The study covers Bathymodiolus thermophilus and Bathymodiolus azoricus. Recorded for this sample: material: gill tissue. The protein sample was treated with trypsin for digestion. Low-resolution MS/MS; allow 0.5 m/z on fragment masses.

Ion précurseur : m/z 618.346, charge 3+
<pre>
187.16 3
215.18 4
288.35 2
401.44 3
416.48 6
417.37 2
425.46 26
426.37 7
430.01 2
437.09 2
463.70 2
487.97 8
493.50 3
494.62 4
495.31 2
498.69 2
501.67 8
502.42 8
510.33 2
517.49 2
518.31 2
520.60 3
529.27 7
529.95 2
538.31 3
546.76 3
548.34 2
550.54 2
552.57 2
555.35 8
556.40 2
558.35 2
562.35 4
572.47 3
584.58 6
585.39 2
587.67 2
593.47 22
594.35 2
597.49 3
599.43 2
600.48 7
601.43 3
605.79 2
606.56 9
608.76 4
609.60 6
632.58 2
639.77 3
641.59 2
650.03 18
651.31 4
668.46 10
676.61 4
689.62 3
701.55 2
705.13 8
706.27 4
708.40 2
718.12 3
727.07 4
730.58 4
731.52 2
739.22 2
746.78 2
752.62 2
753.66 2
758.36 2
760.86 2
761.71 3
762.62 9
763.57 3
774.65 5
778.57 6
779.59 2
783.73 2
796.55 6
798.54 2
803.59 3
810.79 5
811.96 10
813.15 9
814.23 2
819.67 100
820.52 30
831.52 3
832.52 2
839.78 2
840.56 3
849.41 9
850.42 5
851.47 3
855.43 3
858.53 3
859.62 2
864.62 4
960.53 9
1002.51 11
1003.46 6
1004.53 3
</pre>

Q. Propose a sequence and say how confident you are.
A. ANQQLLQAQQDLTLLR (confidence 0.99)

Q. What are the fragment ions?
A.
- 401.44: y3
- 425.46: b8-H2O^2+
- 502.42: y4
- 555.35: b5
- 556.40: b5 13C
- 593.47: y10^2+
- 650.03: y11^2+
- 668.46: b6
- 730.58: y6
- 731.52: y6 13C
- 796.55: b7
- 849.41: b8-H2O
- 850.42: b8-H2O 13C
- 858.53: y7
- 859.62: y7 13C

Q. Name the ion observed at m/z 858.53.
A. At m/z 858.53: y7, corresponding to the last 7 residues (QDLTLLR), charge 1+.

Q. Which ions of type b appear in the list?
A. b5, b6 and b7.

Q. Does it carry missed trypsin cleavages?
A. Missed cleavages: none.